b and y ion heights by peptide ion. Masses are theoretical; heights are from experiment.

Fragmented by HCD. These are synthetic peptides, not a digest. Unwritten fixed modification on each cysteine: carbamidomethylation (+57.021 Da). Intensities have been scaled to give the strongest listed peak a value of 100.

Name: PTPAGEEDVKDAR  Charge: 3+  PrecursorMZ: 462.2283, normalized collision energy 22
[175.119,1] = y1
[181.095,1] = y3++
[199.108,33] = b2
[245.143,1] = y4++
[246.156,11] = y2
[294.677,8] = y5++
[352.190,1] = y6++
[361.183,1] = y3
[367.198,1] = b4
[416.712,1] = y7++
[424.219,1] = b5
[481.233,1] = y8++
[489.278,1] = y4
[509.744,3] = y9++
[545.262,3] = y10++
[553.262,1] = b6
[570.264,4] = b11++
[588.346,1] = y5
[593.789,100] = y11++
[644.312,6] = y12++
[682.304,1] = b7
[797.331,1] = b8
[832.416,1] = y7
[896.400,1] = b9
[961.458,1] = y8
[1018.480,1] = y9
[1089.517,1] = y10

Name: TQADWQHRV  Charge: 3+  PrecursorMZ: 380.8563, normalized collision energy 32
[118.086,3] = y1
[206.127,5] = y3++
[230.114,18] = b2
[274.187,28] = y2
[363.196,21] = y5++
[411.246,100] = y3
[416.178,2] = b4
[420.709,21] = y6++
[456.228,10] = y7++
[512.241,9] = b8++
[539.305,72] = y4
[725.384,30] = y5
[840.411,18] = y6
[911.448,4] = y7

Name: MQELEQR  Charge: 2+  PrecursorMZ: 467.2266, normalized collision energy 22
[175.119,3] = y1
[260.106,51] = b2
[273.156,1] = y4++
[303.178,11] = y2
[389.149,15] = b3
[401.706,16] = y6++
[432.220,14] = y3
[502.233,3] = b4
[545.304,24] = y4
[631.276,2] = b5
[674.347,100] = y5
[759.334,1] = b6
[802.405,19] = y6

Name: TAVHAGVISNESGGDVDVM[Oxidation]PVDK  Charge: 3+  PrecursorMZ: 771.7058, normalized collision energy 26
[147.113,5] = y1
[173.092,6] = b2
[262.140,26] = y2
[272.160,3] = b3
[352.686,1] = y6++
[375.219,2] = b8++
[409.219,8] = b4
[418.735,3] = b9++
[458.261,99] = y4
[459.734,7] = y8++
[475.756,7] = b10++
[480.257,10] = b5
[517.247,1] = y9++
[537.278,9] = b6
[540.278,31] = b11++
[574.269,3] = y11++
[583.794,9] = b12++
[605.296,40] = y5
[612.304,5] = b13++
[617.785,9] = y12++
[636.346,48] = b7
[640.815,6] = b14++
[682.306,2] = y13++
[698.329,25] = b15++
[704.365,28] = y6
[747.863,7] = b16++
[749.430,62] = b8
[782.843,3] = y15++
[805.376,15] = b17++
[819.392,100] = y7
[836.462,20] = b9
[854.910,4] = b18++
[918.460,35] = y8
[928.428,4] = b19++
[950.505,21] = b10
[1033.487,19] = y9
[1079.548,34] = b11
[1090.509,25] = y10
[1147.530,44] = y11
[1166.580,10] = b12
[1223.601,6] = b13
[1234.562,32] = y12
[1280.623,4] = b14
[1363.605,3] = y13
[1395.650,10] = b15
[1609.745,2] = b17

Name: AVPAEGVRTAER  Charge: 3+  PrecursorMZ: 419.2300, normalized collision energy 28
[171.113,7] = b2
[175.119,3] = y1
[394.722,7] = y7++
[459.244,14] = y8++
[476.246,1] = y4
[494.762,30] = y9++
[543.289,100] = y10++

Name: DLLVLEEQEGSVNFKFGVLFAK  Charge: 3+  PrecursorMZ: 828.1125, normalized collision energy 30
[147.113,11] = y1
[218.150,12] = y2
[229.118,78] = b2
[342.202,100] = b3
[365.218,14] = y3
[441.271,28] = b4
[478.302,10] = y4
[554.355,4] = b5
[585.837,7] = y10++
[634.392,9] = y6
[707.398,15] = y13++
[771.919,8] = y14++
[781.461,11] = y7
[835.949,7] = y15++
[900.470,25] = y16++
[909.556,8] = y8
[964.991,42] = y17++
[1021.533,64] = y18++
[1056.624,6] = y9
[1071.068,32] = y19++
[1127.609,9] = y20++
[1168.612,5] = b21++
[1170.667,13] = y10
[1269.735,7] = y11
[1413.789,12] = y13
[1542.832,5] = y14

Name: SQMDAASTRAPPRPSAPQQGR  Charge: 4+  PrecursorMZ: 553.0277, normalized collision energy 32
[175.119,1] = y1
[216.098,18] = b2
[360.199,1] = y3
[535.957,4] = y15+++
[559.636,5] = y16+++
[583.315,24] = y17+++
[585.310,1] = y5
[595.823,2] = y11++
[621.658,40] = y18+++
[631.342,1] = y12++
[659.990,2] = b19+++
[665.338,100] = y19+++
[708.024,2] = y20+++
[840.432,3] = y8

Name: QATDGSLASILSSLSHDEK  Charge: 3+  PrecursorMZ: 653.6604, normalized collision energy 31
[147.113,12] = y1
[200.103,14] = b2
[276.155,18] = y2
[301.151,3] = b3
[364.682,2] = y6++
[391.182,11] = y3
[408.198,6] = y7++
[451.714,11] = y8++
[508.256,17] = y9++
[528.241,16] = y4
[560.231,2] = b6
[564.798,7] = y10++
[608.314,17] = y11++
[615.273,31] = y5
[643.833,24] = y12++
[673.315,5] = b7
[700.375,17] = y13++
[728.357,18] = y6
[743.891,8] = y14++
[772.402,24] = y15++
[815.389,39] = y7
[829.915,18] = y16++
[831.384,6] = b9
[880.439,18] = y17++
[902.421,100] = y8
[915.958,3] = y18++
[944.468,2] = b10
[1015.505,69] = y9
[1128.589,13] = y10
[1215.622,21] = y11
[1286.659,11] = y12

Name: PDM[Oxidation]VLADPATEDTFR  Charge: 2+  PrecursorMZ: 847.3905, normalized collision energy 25
[175.119,8] = y1
[213.087,7] = b2
[322.187,5] = y2
[360.122,48] = b3
[423.235,7] = y3
[459.191,57] = b4
[538.262,8] = y4
[572.275,47] = b5
[643.312,38] = b6
[741.351,10] = y13++
[758.339,59] = b7
[798.864,5] = y14++
[839.389,14] = y7
[926.429,7] = b9
[936.442,100] = y8
[1051.469,51] = y9
[1122.506,64] = y10
[1235.590,38] = y11
[1334.659,11] = y12

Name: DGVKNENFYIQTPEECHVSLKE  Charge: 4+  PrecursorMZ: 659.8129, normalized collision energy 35
[148.060,38] = y1
[173.056,5] = b2
[272.124,11] = b3
[276.155,62] = y2
[379.177,20] = b7++
[389.239,9] = y3
[409.861,11] = y10+++
[452.712,20] = b8++
[476.271,31] = y4
[486.229,10] = y12+++
[501.240,4] = y8++
[514.262,10] = b5
[534.243,3] = b9++
[565.761,5] = y9++
[575.340,9] = y5
[614.287,100] = y10++
[643.305,22] = b6
[664.811,39] = y11++
[665.316,32] = y16+++
[712.399,7] = y6
[728.840,8] = y12++
[757.348,60] = b7
[785.383,10] = y13++
[866.914,4] = y14++
[872.429,11] = y7
[904.416,53] = b8
[1001.472,10] = y8
[1067.479,14] = b9
[1130.515,6] = y9
[1227.567,33] = y10
[1328.615,6] = y11

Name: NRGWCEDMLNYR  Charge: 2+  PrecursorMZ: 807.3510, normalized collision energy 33
[175.119,42] = y1
[271.151,18] = b2
[338.182,12] = y2
[452.225,9] = y3
[565.309,12] = y4
[696.350,100] = y5
[750.330,7] = y11++
[803.325,9] = b6
[811.377,17] = y6
[918.352,93] = b7
[1049.393,19] = b8
[1100.450,26] = y8
[1162.477,18] = b9
[1276.520,18] = b10
[1286.529,9] = y9
[1343.551,38] = y10
[1439.583,10] = b11

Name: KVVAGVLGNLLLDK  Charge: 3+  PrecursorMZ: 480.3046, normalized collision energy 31
[147.113,11] = y1
[228.171,2] = b2
[262.140,23] = y2
[277.687,1] = b6++
[327.239,3] = b3
[334.229,2] = b7++
[358.221,1] = y6++
[375.224,30] = y3
[419.761,1] = b9++
[443.274,3] = y8++
[455.298,37] = b5
[476.303,2] = b10++
[488.308,32] = y4
[554.366,100] = b6
[601.392,14] = y5
[667.450,6] = b7
[715.435,15] = y6
[724.472,5] = b8
[772.456,64] = y7
[838.515,9] = b9
[885.540,12] = y8
[951.599,3] = b10

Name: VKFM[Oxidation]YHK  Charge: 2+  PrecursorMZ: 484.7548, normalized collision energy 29
[147.113,30] = y1
[228.171,12] = b2
[284.172,8] = y2
[435.221,59] = y6++
[447.235,23] = y3
[594.270,10] = y4
[741.339,100] = y5
[822.397,13] = b6
[869.434,9] = y6